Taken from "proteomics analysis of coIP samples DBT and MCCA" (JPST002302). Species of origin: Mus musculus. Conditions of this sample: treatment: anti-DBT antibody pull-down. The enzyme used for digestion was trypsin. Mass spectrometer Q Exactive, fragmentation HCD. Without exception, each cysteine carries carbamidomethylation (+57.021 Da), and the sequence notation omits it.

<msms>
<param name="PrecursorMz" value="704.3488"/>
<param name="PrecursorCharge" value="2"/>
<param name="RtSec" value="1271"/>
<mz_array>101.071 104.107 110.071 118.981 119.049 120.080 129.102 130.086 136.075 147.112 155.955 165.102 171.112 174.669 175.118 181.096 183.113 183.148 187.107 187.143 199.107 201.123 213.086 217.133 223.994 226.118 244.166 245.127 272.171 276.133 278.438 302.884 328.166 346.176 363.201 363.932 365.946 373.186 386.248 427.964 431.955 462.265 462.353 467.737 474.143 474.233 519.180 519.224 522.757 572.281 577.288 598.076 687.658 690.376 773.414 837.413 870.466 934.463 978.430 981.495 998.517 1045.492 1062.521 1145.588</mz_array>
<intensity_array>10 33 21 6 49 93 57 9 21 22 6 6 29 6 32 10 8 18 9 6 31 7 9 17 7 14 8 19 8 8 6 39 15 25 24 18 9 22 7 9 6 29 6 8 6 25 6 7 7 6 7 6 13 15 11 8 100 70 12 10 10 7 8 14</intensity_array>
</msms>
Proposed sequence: TPFQPM[+15.9949]LDSSIR (99%)
PTMs: oxidation on M6
Theoretical neutral mass: 1406.6864 Da
Matched intensity: 51%
Bond coverage: 8 of 11
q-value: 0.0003
Protein: Tensin-1 (Tns1, E9Q0S6)
Position in protein: 1260-1271
Taxon: Mus musculus
Observed mass: 1406.683 Da
Marked peaks: 101.07 = imm Q, 120.08 = imm F, 171.11 = a2, 175.12 = y1, 181.10 = b2-H2O, 199.11 = b2, 328.17 = b3-H2O, 346.18 = b3, 373.19 = internal PFQ, 462.27 = y4, 467.74 = y8++, 474.23 = b4, 522.76 = y9-H2O++, 577.29 = y5, 690.38 = y6, 773.41 = y7-CH4SO, 837.41 = y7, 870.47 = y8-CH4SO, 934.46 = y8, 998.52 = y9-CH4SO, 1045.49 = y9-NH3, 1062.52 = y9, 1145.59 = y10-CH4SO